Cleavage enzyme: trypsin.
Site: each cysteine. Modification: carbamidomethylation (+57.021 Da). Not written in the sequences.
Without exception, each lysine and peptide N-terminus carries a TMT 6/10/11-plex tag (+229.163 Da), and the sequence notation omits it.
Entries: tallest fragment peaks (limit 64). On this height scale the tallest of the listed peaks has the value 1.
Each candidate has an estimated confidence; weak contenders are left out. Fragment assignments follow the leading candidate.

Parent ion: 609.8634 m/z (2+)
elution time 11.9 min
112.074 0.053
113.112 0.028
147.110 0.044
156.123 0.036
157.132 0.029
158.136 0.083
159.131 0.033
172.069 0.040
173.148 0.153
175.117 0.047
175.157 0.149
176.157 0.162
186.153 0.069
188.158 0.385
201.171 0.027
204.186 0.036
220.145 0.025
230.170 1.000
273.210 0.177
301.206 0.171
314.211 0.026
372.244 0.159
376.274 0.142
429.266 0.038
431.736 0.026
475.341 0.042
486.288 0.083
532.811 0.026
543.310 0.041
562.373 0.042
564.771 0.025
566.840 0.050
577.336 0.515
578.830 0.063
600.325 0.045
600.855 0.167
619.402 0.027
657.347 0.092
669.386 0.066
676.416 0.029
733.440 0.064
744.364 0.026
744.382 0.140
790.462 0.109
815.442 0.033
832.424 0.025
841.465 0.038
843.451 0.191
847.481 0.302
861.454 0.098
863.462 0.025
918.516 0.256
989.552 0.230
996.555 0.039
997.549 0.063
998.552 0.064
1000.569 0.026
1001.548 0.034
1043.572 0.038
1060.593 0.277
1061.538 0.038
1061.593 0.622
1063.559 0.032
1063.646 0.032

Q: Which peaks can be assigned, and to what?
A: y(1) at 376.274 | y(2) at 475.341 | y(3) at 562.373 | y(4) at 619.402 | y(5) at 676.416 | y(6) at 733.440 | y(7) at 790.462 | y(8) at 847.481 | y(9) at 918.516 | b(1) at 301.206 | b(2) at 372.244 | b(3) at 429.266 | b(4) at 486.288 | b(5) at 543.310 | b(6) at 600.325 | b(7) at 657.347 | b(8) at 744.382 | b(9) at 843.451 | a(1) at 273.210 | precursor-18^2 at 600.855 | whole tag at 230.170

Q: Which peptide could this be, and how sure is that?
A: AAGGGGGSVK
Estimated confidence: very high, 99%

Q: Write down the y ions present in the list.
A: y1, y2, y3, y4, y5, y6, y7, y8 and y9.

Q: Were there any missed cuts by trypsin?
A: Zero.

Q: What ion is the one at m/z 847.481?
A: It is y(8) at m/z 847.481: the last 8 residues (GGGGGSVK), charge 1+.

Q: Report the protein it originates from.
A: LIM zinc-binding domain-containing protein (HaLaN_06637, A0A699YU02, Haematococcus lacustris), residues 208 to 217; the same sequence is also encoded elsewhere (other genes: 1).